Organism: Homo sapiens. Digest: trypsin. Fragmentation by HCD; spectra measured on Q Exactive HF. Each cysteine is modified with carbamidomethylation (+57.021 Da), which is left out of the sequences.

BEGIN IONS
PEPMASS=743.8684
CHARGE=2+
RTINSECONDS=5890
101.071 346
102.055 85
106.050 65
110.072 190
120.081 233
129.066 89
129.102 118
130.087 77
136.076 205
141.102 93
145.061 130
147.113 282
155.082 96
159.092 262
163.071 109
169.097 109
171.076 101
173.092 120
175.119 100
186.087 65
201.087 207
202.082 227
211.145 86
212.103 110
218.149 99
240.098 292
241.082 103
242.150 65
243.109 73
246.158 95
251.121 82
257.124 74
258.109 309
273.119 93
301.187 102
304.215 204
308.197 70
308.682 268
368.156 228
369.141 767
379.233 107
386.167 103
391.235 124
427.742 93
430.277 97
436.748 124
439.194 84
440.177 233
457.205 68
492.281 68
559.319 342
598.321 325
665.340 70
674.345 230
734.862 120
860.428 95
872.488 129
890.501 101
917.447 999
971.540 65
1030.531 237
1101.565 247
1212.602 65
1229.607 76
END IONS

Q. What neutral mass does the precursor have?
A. Take the m/z, subtract 1.00728, multiply what remains by 2, and you get 1485.722 Da.

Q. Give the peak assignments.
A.
a1 101.071
Imm-E 102.055
Imm-W 159.092
y1 175.119
b2-H2O 240.098
b2-NH3 241.082
int ALG 242.150
y2 246.158
b2 258.109
b3-H2O 368.156
b3-NH3 369.141
b3 386.167
y4 430.277
b4-H2O 439.194
b4-NH3 440.177
b4 457.205
y5 559.319
y6 674.345
precursor-H2O++ 734.862
y7 860.428
y8 917.447
y9 1030.531
y10 1101.565
y11-NH3 1212.602

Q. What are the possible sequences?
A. QEQALGWDELAAR
Match confidence: confident, 99%

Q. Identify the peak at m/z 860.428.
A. m/z 860.428 represents y7, namely the last 7 residues (WDELAAR), charge 1+.